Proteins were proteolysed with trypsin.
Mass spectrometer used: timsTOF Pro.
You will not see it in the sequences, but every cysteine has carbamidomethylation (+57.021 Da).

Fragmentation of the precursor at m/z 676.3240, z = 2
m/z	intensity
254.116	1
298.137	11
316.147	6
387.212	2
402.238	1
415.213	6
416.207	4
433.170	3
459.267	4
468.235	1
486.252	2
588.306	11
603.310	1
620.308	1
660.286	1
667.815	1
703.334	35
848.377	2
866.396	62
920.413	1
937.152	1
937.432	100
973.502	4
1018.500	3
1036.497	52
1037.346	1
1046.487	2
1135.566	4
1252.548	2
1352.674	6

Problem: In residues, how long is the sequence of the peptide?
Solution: A total of 12 residues.

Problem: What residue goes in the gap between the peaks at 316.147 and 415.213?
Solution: The spacing of 99.066 matches valine (V), whose residue mass is 99.068.

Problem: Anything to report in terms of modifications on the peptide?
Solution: No, there is none to report.

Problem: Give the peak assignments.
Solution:
298.137 b(3)-H2O
316.147 b(3)
402.238 y(3)
415.213 b(4)
459.267 y(4)
468.235 b(5)-H2O
486.252 b(5)
588.306 y(5)
667.815 precursor-NH3^2
703.334 y(6)
848.377 y(7)-H2O
866.396 y(7)
920.413 y(8)-NH3
937.432 y(8)
1018.500 y(9)-H2O
1036.497 y(9)
1135.566 y(10)

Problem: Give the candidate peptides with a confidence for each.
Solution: DTVVAYDEGNLR (confidence 0.99)

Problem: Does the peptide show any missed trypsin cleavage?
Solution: Missed sites: 0.